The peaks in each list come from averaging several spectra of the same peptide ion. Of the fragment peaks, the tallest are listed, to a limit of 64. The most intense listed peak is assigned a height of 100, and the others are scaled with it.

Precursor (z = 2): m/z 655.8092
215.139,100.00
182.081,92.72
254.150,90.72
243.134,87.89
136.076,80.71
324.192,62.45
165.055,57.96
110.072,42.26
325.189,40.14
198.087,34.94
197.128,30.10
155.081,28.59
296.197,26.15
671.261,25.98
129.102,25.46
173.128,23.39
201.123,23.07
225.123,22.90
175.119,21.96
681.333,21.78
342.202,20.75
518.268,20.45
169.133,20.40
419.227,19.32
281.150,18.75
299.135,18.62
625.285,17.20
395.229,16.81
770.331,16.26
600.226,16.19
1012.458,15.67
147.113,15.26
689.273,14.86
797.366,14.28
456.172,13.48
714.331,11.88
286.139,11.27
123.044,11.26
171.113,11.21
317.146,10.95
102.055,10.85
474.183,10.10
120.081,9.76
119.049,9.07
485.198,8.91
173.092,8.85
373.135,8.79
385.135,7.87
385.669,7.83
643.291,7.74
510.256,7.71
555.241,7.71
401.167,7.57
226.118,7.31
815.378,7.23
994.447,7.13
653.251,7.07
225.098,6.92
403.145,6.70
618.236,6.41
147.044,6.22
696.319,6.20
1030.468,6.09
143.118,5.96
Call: ELVADDATNTVY
Match probability: 99%
Competing matches: none in contention
Modifications: none
Elemental formula: C56H87N13O23
Monoisotopic mass: 1309.6038 Da
Matched intensity: 54%
Protein's organism: Escherichia coli
Marked peaks: 182.08 y1 | 281.15 y2 | 243.13 b2 | 342.20 b3 | 643.29 b6 | 714.33 b7 | 815.38 b8 | 1030.47 b10 | 225.12 b2-H2O | 324.19 b3-H2O | 395.23 b4-H2O | 510.26 b5-H2O | 625.29 b6-H2O | 696.32 b7-H2O | 797.37 b8-H2O | 1012.46 b10-H2O | 102.06 a1 | 215.14 a2 | 143.12 VA-CO internal | 155.08 AT-H2O internal | 171.11 VA internal | 173.09 AT internal | 173.13 TV-CO internal | 201.12 TV internal | 286.14 VAD internal | 299.14 TNT-H2O internal | 317.15 TNT internal | 373.14 ADDA internal | 401.17 VADD internal | 403.15 DDAT internal | 136.08 imm Y

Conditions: Biological source: Escherichia coli. Spectra were acquired by HCD fragmentation.